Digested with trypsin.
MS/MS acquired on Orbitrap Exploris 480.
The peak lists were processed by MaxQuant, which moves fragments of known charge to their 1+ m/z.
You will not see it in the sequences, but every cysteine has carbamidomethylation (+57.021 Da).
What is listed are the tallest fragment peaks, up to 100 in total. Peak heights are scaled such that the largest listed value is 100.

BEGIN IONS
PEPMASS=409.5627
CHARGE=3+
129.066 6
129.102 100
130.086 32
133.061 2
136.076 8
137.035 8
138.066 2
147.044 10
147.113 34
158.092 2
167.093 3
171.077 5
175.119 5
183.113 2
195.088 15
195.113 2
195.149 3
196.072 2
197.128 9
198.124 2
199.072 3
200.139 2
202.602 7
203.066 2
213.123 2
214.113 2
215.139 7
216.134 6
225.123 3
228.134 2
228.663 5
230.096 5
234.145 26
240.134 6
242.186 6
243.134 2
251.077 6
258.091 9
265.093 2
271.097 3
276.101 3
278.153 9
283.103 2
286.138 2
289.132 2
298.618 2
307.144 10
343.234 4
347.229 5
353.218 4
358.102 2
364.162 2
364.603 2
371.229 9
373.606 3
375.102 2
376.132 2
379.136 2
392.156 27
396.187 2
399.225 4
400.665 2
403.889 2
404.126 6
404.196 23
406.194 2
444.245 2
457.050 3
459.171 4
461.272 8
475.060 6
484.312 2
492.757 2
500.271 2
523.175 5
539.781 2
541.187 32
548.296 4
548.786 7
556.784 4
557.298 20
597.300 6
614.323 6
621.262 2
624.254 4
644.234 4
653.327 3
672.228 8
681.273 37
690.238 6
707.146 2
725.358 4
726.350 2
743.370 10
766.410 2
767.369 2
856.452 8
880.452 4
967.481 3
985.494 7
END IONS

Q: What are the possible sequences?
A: LKEIEH(+15.99)NLSK, 90%

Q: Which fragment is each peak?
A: [(129.102, "y1-H2O+"), (130.086, "y1-NH3+"), (147.113, "y1+"), (216.134, "y2-H2O+"), (234.145, "y2+"), (242.186, "b2+"), (343.234, "a3+"), (347.229, "y3+"), (353.218, "b3-H2O+"), (371.229, "b3+"), (396.187, "IEH(+15.99) internal"), (403.889, "parent-NH3+++"), (444.245, "y4-NH3+"), (461.272, "y4+"), (484.312, "b4+"), (500.271, "KEIE internal"), (548.296, "y9-H2O++"), (548.786, "y9-NH3++"), (557.298, "y9++"), (597.300, "y5-NH3+"), (614.323, "y5+"), (725.358, "y6-H2O+"), (743.370, "y6+"), (766.410, "b6+"), (856.452, "y7+"), (880.452, "b7+"), (967.481, "y8-H2O+"), (985.494, "y8+")]

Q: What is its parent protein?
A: DNA repair protein RAD50 (RAD50, Q92878), residues 255 to 264.